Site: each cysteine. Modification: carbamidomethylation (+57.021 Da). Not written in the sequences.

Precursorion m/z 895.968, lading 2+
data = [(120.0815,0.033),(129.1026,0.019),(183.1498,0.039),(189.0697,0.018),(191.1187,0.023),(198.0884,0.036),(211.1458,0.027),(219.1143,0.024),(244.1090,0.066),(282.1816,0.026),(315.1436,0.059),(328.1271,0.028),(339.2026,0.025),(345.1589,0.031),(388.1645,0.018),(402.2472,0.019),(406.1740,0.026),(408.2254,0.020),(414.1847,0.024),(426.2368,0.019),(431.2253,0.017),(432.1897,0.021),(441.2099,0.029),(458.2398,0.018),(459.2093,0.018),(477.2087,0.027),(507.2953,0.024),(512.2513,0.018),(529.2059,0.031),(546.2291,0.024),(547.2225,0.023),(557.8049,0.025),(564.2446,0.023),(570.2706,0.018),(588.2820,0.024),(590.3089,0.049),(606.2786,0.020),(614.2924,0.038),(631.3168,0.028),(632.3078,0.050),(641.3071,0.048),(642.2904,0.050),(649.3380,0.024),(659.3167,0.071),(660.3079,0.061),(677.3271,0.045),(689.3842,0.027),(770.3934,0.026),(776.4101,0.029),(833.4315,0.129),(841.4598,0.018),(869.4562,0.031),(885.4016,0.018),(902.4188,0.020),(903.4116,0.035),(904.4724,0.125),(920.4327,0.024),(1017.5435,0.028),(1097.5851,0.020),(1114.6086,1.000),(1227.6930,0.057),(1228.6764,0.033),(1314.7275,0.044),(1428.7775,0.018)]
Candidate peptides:
1. AFGSNSLPIAGSVGMGVAR: secure
Modifications: none
Formula: C77H127N23O24S
Matched intensity: 70%
From protein: Protein Smaug homolog 2 (SAMD4B, Q5PRF9)
Organism: Homo sapiens
Fragment assignments: y4 402.25; y6 590.31; y7 689.38; y8 776.41; y9 833.43; y10 904.47; y11 1017.54; y12 1114.61; y12 2+ 557.80; y13 1227.69; y14 1314.73; y15 1428.78; b2 219.11; b5 477.21; b6 564.24; b7 677.33; y12-NH3 1097.59; b4-H2O 345.16; b6-H2O 546.23; b6-NH3 547.22; b7-H2O 659.32; b7-NH3 660.31; b9-H2O 869.46; a2 191.12; int LP-CO 183.15; int GM 189.07; int LP 211.15; int PIA 282.18; int PIAG 339.20; int FGSN 406.17; int PIAGS 426.24; immonium F 120.08

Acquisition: Species sampled: Homo sapiens. Frag. method: HCD.